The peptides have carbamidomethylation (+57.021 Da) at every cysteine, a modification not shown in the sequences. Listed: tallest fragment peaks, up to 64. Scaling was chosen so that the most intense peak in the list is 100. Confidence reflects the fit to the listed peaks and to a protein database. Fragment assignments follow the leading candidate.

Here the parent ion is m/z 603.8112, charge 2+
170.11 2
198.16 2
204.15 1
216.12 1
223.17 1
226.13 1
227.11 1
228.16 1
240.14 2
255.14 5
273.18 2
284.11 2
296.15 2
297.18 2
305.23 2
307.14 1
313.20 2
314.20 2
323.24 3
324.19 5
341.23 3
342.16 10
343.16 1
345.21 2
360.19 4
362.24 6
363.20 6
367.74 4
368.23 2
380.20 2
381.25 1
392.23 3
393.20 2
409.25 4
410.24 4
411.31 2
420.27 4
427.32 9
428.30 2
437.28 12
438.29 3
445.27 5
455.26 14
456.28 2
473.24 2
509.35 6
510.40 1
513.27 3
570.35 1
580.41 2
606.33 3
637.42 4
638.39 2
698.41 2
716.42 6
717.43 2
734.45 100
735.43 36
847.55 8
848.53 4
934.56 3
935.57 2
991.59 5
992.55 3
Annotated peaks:
  204.15 y2
  305.23 y3
  362.24 y4
  509.35 y5
  580.41 y6
  637.42 y7
  734.45 y8
  367.74 y8^2
  847.55 y9
  934.56 y10
  991.59 y11
  360.19 b5
  570.35 b7
  698.41 b9
  716.42 y8-H2O
  198.16 b3-H2O
  255.14 b4-H2O
  342.16 b5-H2O
  455.26 b6-H2O
  445.27 a6
  456.28 b6-H2O isotope
  510.40 y5 isotope
  638.39 y7 isotope
  735.43 y8 isotope
  848.53 y9 isotope
  935.57 y10 isotope
  992.55 y11 isotope
Proposed peptide: GGTGSIPGAFGTGK
Probability: 0.99
Alternative assignments: none
Formula: C52H83N15O18
Calculated mass: 1205.6041 Da
Precursor error: +3.1 ppm
Cleavages seen: 10 of 13
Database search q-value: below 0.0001
Species: Nitrosopumilus maritimus
Order taken from the database: G1-T3, G13-K14

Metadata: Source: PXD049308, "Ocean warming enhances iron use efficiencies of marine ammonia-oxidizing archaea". Organism(s): Nitrosopumilus maritimus SCM1. Sample details: strain: SCM1; material: whole cells; medium: trace metal clean medium with 1 mM ammonia. The proteins underwent trypsin digestion. The measurements were made on Orbitrap Fusion. Fragment masses are of low resolution, good to about 0.5 m/z.